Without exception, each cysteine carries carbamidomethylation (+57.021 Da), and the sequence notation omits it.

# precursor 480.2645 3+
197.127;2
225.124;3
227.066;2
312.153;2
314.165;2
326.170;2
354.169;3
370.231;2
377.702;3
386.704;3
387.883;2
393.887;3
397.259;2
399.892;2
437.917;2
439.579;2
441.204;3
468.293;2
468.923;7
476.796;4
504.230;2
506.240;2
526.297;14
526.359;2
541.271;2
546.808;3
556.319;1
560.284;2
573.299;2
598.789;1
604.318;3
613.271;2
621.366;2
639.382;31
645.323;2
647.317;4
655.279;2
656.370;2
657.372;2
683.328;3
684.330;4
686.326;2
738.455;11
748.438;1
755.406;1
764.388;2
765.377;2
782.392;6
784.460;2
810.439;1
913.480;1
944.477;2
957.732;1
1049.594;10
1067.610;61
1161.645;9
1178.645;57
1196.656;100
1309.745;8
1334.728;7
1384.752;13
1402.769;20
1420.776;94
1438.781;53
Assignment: ELEDK[+86.0368]VIELHK
Posterior probability: 0.90
Molecular formula: C64H107N15O22; Calculated monoisotopic mass: 1437.7715 Da; Error: +0.1 ppm; Intensity explained: 61%; Order not shown by the fragments: L9-K11
Ions assigned:
397.259	y(3)
526.297	y(4)
639.382	y(5)
738.455	y(6)
476.796	y(7)++
1067.610	y(8)
1196.656	y(9)
1309.745	y(10)
913.480	b(7)
621.366	y(5)-H2O
1049.594	y(8)-H2O
1178.645	y(9)-H2O
225.124	b(2)-H2O
354.169	b(3)-H2O
683.328	b(5)-H2O
782.392	b(6)-H2O
1438.781	prec

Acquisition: The sample was obtained from Mus musculus. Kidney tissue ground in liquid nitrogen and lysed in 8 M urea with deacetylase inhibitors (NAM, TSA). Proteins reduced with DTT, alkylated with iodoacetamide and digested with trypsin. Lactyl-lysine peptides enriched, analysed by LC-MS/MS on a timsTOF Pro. Recorded for this sample: material: kidney. Enzyme used for proteolysis: trypsin. The instrument in this experiment was timsTOF Pro. The software merged each recognised isotope cluster into one peak at charge 1.